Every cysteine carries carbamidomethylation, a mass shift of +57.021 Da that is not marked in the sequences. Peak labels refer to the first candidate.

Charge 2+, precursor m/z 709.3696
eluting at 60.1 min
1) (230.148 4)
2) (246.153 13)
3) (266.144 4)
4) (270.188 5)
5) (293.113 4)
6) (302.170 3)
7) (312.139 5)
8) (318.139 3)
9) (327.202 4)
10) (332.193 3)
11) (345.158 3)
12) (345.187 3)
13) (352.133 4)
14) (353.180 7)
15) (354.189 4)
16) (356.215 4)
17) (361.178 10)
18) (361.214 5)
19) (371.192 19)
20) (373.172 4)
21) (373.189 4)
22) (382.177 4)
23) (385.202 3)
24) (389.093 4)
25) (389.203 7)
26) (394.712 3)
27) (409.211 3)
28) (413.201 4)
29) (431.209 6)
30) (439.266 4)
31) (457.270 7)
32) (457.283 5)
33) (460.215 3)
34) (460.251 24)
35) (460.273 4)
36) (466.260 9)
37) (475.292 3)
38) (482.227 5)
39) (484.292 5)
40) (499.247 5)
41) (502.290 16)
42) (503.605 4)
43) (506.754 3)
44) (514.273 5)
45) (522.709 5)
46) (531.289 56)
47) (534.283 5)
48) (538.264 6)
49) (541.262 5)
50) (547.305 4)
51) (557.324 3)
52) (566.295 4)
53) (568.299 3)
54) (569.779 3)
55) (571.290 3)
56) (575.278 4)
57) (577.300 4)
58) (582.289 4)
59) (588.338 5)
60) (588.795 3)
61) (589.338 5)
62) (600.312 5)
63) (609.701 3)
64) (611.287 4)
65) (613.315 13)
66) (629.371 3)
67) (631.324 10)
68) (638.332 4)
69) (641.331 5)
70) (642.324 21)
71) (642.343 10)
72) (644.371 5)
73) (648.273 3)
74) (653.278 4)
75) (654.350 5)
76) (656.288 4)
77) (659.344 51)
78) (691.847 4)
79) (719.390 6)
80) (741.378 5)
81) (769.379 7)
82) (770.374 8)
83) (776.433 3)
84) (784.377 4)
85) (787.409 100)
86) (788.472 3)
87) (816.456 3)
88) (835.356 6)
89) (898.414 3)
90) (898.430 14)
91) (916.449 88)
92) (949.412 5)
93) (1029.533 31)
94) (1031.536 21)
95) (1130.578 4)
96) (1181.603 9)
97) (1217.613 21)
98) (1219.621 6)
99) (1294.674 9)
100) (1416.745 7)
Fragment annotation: y2 +AR (246.153); y3 +D (361.178); y4 +V (460.251); y5 +A (531.289); y6 +Q (659.344); y7 +Q (787.409); y8 +E (916.449); y9 +L (1029.533); y10 +T (1130.578); y11 +S (1217.613); b4 (389.203); b5 +L (502.290); b6 +E (631.324); y6-H2O (641.331); y6-NH3 (642.324); y7-NH3 (770.374); y7-H2O(2+) (385.202); y8-H2O (898.430); y9-NH3(2+) (506.754); b4-H2O (371.192); b6-H2O (613.315); b7-H2O (741.378); LST internal (302.170); LEQQ internal (499.247)
Candidates, best first:
#1 SLSTLEQQAVDAR 99%
Chemical formula: C58H100N18O23; Theoretical neutral mass: 1416.7209 Da; Share of listed intensity explained: 59%; Bond coverage: 10 of 12; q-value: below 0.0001; Taxon: Schizosaccharomyces pombe; Neutral mass: 1416.725 Da

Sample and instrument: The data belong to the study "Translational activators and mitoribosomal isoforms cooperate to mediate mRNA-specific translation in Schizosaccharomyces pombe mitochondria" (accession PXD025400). organism=Schizosaccharomyces pombe 927. Recorded for this sample: material: mitochondria; extract: anti-cMyc immunoprecipitate. Protease used: trypsin. Analysis was carried out on timsTOF Pro.